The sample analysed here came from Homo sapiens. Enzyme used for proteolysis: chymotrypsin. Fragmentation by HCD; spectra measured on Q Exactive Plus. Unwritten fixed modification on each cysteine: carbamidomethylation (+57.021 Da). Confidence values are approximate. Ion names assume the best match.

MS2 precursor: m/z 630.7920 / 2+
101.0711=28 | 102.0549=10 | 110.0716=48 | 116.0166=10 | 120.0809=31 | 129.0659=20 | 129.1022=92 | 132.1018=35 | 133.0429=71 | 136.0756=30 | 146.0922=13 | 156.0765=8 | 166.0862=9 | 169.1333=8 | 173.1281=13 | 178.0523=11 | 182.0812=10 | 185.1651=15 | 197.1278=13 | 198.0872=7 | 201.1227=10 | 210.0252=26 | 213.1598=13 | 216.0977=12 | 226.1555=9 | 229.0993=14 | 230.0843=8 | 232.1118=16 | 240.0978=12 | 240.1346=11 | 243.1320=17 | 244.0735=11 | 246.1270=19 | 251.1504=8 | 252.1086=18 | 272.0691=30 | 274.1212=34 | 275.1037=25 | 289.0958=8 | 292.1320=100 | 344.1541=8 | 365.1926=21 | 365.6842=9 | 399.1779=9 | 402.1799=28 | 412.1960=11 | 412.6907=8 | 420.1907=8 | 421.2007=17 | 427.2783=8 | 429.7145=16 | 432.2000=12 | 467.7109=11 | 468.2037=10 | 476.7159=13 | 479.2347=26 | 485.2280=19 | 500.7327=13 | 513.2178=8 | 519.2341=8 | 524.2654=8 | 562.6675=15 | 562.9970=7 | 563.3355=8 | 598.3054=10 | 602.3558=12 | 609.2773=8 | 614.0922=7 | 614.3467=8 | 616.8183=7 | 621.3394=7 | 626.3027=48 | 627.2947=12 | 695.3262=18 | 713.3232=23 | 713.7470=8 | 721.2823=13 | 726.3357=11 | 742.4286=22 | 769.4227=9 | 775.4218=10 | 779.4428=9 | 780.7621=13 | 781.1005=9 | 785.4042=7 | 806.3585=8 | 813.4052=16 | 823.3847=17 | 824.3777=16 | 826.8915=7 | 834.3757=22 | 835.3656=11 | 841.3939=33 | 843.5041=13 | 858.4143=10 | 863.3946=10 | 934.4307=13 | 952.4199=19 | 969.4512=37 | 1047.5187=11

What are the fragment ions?
132.1018 = y(1) +L; 292.1320 = y(2) +C; 420.1907 = y(3) +Q; 365.1926 = b(3) +INH; 479.2347 = b(4) +N; 626.3027 = b(5) +F; 841.3939 = b(7) +SQ; 421.2007 = b(7) 2+; 969.4512 = b(8) +Q; 485.2280 = b(8) 2+; 274.1212 = y(2)-H2O; 402.1799 = y(3)-H2O; 609.2773 = b(5)-NH3; 695.3262 = b(6)-H2O; 823.3847 = b(7)-H2O; 412.1960 = b(7)-H2O 2+; 412.6907 = b(7)-NH3 2+; 952.4199 = b(8)-NH3; 476.7159 = b(8)-NH3 2+; 598.3054 = a(5); 344.1541 = internal-SQQ; 399.1779 = internal-HNF; 513.2178 = internal-NHNF; 101.0711 = imm. Q; 110.0716 = imm. H; 120.0809 = imm. F; 133.0429 = imm. C(cam)

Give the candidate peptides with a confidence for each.
- INHNFSQQCL, probability 99%

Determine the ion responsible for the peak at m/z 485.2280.
The ion b(8) 2+ accounts for m/z 485.2280: the first 8 residues (INHNFSQQ), charge 2+.